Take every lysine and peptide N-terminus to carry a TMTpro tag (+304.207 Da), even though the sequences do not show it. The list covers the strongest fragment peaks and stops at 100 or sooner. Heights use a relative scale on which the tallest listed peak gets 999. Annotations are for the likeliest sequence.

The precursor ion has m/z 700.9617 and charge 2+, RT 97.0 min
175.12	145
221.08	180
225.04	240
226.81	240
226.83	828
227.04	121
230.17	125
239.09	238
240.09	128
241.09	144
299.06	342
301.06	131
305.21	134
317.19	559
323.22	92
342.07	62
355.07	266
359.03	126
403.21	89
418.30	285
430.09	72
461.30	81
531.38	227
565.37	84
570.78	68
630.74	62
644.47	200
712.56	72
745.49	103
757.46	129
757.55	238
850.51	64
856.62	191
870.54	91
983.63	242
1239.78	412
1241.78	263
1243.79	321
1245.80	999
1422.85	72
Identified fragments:
mz,ion
175.12,y1
317.19,y3
757.46,y7
870.54,y8
983.63,y9
418.30,b1
531.38,b2
644.47,b3
757.55,b4
856.62,b5
305.21,whole tag
Proposed sequence: LILLVLDAAR
Probability correct: 0.99
Elemental formula: C59[13C]7H118N14[15N]2O16; Monoisotopic mass: 1399.9087 Da; Mass error: +0.1 ppm; Share of listed intensity explained: 29%; Cleavages seen: 7 of 9; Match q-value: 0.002; Observed mass: 1399.909 Da; Residues the ladder does not order: L6-D7

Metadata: The proteins underwent trypsin digestion. Acquisition was done on Orbitrap Fusion Lumos.